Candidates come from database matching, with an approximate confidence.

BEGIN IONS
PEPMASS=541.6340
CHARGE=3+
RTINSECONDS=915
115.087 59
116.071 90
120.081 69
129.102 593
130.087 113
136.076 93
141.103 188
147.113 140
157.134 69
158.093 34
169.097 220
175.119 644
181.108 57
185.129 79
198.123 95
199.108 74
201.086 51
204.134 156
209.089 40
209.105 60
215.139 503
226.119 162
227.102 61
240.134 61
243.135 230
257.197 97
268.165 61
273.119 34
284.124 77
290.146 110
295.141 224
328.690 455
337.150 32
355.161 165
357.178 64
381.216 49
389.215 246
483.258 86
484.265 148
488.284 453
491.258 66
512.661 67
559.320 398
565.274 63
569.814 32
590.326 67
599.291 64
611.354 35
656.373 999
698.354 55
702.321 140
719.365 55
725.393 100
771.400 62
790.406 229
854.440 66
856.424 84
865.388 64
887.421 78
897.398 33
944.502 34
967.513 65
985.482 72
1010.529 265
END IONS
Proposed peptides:
  LENKKPAADPAVVDR (0.99)
Formula: C70H119N21O23 | Monoisotopic mass: 1621.8788 Da | Matched intensity: 59% | Source protein: Pentapeptide repeat protein (MXAN_5913, Q1CZX3) | Location: 246-260 | Taxon: Myxococcus xanthus | Precursor neutral mass: 1621.880 Da | Residues the ladder does not order: L1-E2, P6-A8
Assigned peaks: int. PA-CO (141.103), y1-NH3 (158.093), int. PA (169.097), y1 (175.119), a2 (215.139), int. PAA (240.134), b2 (243.135), int. KK (257.197), int. PAV (268.165), y2-NH3 (273.119), int. ADP (284.124), y2 (290.146), y6^2+ (328.690), int. PAAD (355.161), b3 (357.178), y3 (389.215), b9^2+ (484.265), y4 (488.284), y5 (559.320), y11^2+ (569.814), y6 (656.373), y7 (771.400), b9 (967.513), y10 (1010.529)

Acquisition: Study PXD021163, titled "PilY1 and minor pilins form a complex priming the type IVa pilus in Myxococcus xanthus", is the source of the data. Sample organism: Myxococcus xanthus DK 1622. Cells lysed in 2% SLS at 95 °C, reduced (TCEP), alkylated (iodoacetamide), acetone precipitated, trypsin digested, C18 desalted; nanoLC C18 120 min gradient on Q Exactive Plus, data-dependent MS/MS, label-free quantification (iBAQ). The sample: strain: DK1622 derivative. The enzyme used for digestion was trypsin.